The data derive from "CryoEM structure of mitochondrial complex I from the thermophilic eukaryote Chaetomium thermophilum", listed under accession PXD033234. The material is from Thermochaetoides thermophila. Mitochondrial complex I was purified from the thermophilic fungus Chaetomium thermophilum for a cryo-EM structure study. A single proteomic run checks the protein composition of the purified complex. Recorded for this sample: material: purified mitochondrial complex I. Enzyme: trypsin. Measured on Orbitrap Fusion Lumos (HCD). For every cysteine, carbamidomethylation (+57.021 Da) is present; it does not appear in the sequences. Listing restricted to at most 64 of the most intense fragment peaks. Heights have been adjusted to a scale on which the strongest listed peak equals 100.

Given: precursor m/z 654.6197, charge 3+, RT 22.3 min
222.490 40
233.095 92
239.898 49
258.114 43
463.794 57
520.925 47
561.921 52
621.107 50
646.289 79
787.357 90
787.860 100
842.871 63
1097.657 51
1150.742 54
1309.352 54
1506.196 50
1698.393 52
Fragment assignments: y14(2+) (646.289), y18(2+) (787.357), y19-NH3(2+) (842.871), a2 (233.095), y18(2+) 13C (787.860)
Rank 1: EMQGGPASGSGLSHNSGGM[Oxidation]GK (confidence 0.60)
Observed mass: 1960.837 Da